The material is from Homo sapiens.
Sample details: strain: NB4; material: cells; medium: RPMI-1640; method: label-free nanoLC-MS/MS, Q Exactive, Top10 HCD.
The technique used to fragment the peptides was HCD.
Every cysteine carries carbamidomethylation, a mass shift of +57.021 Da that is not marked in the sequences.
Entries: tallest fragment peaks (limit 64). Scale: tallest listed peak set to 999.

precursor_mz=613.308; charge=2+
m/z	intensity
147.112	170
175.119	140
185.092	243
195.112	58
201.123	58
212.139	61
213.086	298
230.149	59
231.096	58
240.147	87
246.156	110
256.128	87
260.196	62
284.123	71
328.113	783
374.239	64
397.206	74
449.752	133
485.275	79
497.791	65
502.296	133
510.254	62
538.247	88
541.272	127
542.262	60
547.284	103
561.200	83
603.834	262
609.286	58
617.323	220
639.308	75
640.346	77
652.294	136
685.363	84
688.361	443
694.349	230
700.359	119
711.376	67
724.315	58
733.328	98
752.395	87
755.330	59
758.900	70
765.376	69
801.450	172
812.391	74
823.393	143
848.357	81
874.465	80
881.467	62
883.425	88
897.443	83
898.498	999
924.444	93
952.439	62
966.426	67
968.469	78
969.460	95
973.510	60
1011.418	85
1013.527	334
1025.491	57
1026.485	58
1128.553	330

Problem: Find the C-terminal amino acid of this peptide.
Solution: K = lysine.

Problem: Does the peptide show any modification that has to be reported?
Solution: No reportable modification.

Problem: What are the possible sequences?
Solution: PDDPLADQNIK, 99%

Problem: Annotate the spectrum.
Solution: 898.498 y8, 328.113 b3, 688.361 y6, 1013.527 y9, 1128.553 y10, 213.086 b2, 185.092 a2, 617.323 y5, 801.450 y7, 147.112 y1, 502.296 y4, 449.752 y8++, 538.247 b5, 485.275 y4-NH3, 639.308 PLADQN internal, 397.206 DPLA internal, 374.239 y3, 260.196 y2, 510.254 a5, 881.467 y8-NH3, 724.315 b7, 609.286 b6

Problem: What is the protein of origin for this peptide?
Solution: Pre-mRNA-splicing factor RBM22 (RBM22, Q9NW64), residues 189 to 199.

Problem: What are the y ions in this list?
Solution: y1, y2, y3, y4, y5, y6, y7, y8, y9 and y10.

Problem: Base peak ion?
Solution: Identity of m/z 898.498: y8 - the last 8 residues (PLADQNIK), charge 1+.